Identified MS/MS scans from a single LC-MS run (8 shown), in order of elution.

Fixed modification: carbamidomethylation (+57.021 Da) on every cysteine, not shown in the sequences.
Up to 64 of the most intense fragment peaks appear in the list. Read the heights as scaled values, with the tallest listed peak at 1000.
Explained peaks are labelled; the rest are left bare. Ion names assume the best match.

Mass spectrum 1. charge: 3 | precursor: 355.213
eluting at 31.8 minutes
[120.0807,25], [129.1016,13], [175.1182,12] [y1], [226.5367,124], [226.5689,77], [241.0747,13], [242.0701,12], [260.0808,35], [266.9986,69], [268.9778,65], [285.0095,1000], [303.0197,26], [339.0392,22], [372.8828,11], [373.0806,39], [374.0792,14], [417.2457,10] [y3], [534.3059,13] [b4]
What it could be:
1. IRTYLLER, probability 90%
Calculated monoisotopic mass: 1062.6186 Da | Backbone bonds with an ion: 3 of 7

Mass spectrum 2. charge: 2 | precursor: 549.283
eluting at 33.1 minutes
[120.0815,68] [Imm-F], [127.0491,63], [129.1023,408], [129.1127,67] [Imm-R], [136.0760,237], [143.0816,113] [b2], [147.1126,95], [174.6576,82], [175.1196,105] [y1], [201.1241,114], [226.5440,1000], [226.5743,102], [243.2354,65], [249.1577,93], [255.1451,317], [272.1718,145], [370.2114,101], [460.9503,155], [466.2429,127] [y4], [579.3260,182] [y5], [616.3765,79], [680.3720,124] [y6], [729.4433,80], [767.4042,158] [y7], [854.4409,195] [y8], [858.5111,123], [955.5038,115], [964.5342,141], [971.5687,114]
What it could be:
1. AATSSTLSFGR, probability 99%
Calculated monoisotopic mass: 1096.5513 Da | Backbone bonds with an ion: 7 of 10

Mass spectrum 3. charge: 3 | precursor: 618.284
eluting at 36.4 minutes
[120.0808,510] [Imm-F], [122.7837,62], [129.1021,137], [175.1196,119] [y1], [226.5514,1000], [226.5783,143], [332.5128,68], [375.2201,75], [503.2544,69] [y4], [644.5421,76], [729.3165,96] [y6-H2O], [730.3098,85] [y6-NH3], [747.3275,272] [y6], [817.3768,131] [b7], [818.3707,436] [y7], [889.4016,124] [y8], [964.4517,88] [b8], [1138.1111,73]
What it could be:
1. MVKEAEEFAAEDEAQR, probability 90%
Calculated monoisotopic mass: 1851.8309 Da | Backbone bonds with an ion: 6 of 15

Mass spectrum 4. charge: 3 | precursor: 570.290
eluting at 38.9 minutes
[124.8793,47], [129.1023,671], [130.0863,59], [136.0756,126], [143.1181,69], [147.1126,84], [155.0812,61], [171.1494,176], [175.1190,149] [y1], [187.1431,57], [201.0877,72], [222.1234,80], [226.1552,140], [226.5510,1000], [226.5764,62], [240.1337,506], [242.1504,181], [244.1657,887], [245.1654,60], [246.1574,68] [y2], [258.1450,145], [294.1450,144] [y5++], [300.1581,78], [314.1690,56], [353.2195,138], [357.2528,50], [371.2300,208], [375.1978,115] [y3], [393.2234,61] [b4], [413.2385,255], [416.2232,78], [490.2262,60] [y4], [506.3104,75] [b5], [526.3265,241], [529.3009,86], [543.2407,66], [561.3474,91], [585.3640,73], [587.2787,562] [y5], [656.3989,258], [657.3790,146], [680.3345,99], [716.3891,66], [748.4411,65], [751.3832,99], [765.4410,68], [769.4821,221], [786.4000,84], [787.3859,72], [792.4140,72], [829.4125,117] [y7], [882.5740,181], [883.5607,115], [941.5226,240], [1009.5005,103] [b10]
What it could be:
1. LHAALESSAELPDEAR, probability 99%
Calculated monoisotopic mass: 1707.8428 Da | Backbone bonds with an ion: 9 of 15

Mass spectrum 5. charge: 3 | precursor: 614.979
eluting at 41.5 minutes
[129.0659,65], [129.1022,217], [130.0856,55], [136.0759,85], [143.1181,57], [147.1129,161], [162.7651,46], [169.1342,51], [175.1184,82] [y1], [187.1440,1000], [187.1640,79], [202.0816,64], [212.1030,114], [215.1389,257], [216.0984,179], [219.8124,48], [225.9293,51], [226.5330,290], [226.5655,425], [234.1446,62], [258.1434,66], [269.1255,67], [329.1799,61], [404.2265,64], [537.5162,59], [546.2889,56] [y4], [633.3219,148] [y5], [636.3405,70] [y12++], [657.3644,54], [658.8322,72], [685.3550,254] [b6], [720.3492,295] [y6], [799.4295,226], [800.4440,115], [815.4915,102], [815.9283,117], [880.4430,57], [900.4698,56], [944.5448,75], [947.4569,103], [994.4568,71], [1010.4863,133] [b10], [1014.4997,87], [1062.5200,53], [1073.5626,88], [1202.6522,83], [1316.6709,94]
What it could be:
1. KVNDDLPNGGLSSEELR, probability 90%
Calculated monoisotopic mass: 1841.9119 Da | Backbone bonds with an ion: 7 of 16

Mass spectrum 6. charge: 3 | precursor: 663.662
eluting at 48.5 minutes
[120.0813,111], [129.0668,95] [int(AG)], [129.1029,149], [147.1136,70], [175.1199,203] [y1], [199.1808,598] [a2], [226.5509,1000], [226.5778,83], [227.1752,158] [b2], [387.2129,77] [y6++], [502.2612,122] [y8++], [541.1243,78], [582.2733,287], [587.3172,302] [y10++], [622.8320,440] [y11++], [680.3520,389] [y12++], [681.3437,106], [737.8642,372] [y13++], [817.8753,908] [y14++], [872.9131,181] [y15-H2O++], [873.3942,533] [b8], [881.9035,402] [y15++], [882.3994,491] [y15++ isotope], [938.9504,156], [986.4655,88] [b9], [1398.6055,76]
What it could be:
1. LLQCDDAGLTEEEALRR, probability 99%
Calculated monoisotopic mass: 1987.9633 Da | Backbone bonds with an ion: 10 of 16

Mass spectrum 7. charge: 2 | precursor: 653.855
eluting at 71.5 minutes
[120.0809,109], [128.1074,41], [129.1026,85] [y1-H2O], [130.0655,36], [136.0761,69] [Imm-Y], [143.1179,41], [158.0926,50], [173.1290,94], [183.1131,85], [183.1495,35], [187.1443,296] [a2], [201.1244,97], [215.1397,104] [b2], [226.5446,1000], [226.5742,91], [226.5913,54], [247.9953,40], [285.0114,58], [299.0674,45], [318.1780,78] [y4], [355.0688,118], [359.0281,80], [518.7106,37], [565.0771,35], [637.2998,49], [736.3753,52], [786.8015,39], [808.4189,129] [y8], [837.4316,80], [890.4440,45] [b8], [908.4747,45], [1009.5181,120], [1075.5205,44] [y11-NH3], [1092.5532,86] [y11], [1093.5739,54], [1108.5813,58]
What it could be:
1. TINGILDYVGGGK, probability 90%
Calculated monoisotopic mass: 1305.6929 Da | Backbone bonds with an ion: 4 of 12

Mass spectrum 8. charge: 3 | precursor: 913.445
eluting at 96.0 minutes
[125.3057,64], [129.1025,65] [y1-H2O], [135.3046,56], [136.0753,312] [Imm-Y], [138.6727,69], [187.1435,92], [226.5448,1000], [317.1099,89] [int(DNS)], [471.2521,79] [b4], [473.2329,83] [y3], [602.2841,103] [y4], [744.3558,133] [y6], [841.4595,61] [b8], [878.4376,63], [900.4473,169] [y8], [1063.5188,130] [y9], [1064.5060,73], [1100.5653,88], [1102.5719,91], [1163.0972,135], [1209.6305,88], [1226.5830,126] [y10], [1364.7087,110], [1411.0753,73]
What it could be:
1. ILDELTGVDNSVNAAYYGVAAEYYK, probability 90%
Calculated monoisotopic mass: 2737.3123 Da | Backbone bonds with an ion: 8 of 24

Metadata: Species of origin: Fomitopsis pinicola. Peptides were produced with trypsin as the protease. Acquired on Orbitrap Exploris 480.